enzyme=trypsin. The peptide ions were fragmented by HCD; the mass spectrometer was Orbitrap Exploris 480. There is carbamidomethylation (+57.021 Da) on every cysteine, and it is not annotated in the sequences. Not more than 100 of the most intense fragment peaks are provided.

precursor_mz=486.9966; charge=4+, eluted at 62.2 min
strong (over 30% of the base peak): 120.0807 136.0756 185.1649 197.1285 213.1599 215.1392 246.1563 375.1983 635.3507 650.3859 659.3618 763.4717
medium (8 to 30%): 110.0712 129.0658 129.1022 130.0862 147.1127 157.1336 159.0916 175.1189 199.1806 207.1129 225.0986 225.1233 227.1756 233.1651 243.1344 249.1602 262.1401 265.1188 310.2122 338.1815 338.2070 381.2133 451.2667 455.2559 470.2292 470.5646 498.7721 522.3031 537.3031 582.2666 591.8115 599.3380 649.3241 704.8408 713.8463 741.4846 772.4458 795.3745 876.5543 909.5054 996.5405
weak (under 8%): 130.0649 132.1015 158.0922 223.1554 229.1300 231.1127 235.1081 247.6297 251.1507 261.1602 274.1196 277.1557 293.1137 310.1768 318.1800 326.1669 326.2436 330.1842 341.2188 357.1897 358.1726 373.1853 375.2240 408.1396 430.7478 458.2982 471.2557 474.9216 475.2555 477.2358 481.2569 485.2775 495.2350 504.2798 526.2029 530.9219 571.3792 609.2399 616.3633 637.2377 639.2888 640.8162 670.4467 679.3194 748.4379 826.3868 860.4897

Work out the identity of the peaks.
ion	m/z
y1 +R	175.1189
y2 +Y	338.1815
y3 +L	451.2667
y4 +A	522.3031
y5 +H	659.3618
y5 2+	330.1842
y6 +I	772.4458
y7 +H	909.5054
y7 2+	455.2559
y8 +S	996.5405
y8 2+	498.7721
y9 2+ +W	591.8115
y10 2+ +D	649.3241
y11 2+ +E	713.8463
y12 2+ +Y	795.3745
b2 +EI	243.1344
y1-NH3	158.0922
y10-NH3 2+	640.8162
y11-H2O 2+	704.8408
b2-H2O	225.1233
b3-H2O	338.2070
a2	215.1392
int. YED	408.1396
int. DWSH	526.2029
Imm-H	110.0712
Imm-Y	136.0756
Imm-W	159.0916

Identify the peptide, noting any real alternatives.
1. EILYEDWSHIHALYR, 99%

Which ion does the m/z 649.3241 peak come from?
At m/z 649.3241 the ion is y10 2+, which denotes the last 10 residues (DWSHIHALYR), charge 2+.

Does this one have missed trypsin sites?
Zero missed sites.

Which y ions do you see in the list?
y1, y2, y3, y4, y5, y6, y7, y8, y9, y10, y11 and y12.